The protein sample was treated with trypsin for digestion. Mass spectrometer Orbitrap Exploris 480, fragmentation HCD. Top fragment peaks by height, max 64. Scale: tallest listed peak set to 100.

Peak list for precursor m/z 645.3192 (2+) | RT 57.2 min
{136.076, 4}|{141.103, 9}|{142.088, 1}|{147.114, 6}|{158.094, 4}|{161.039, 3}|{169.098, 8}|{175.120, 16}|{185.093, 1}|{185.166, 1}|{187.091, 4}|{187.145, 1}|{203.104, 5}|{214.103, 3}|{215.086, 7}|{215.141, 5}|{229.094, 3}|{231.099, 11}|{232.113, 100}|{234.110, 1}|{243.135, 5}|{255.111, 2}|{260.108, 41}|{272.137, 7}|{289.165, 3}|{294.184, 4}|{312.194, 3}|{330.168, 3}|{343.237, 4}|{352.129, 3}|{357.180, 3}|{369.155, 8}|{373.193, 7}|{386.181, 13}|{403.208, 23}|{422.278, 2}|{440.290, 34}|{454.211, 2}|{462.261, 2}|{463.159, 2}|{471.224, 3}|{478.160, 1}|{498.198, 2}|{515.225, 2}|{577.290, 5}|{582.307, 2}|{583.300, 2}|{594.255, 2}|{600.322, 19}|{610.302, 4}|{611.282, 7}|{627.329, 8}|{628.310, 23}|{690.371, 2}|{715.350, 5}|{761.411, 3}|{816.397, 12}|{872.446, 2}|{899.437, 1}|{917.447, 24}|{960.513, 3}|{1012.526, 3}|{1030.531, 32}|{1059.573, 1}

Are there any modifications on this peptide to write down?
Yes: carbamidomethylation on C1 and carbamidomethylation on C7.

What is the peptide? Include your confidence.
* C[+57.0215]VLTTDC[+57.0215]PPVK [99%]

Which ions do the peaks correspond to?
232.113 a2+
260.108 b2+
440.290 y4+
1030.531 y9+
917.447 y8+
600.322 y5+
816.397 y7+
373.193 b3+
147.114 y1+
715.350 y6+
203.104 internal TT
215.141 internal LT
343.237 y3+
294.184 internal PPV
1012.526 y9-H2O+
422.278 y4-H2O+
583.300 y5-NH3+
899.437 y8-H2O+
187.145 internal LT-CO
185.093 internal TT-H2O
478.160 internal TTDC[+57.0215]

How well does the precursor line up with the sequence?
m/z calculated: 645.3150. Resulting error: +6.4 ppm.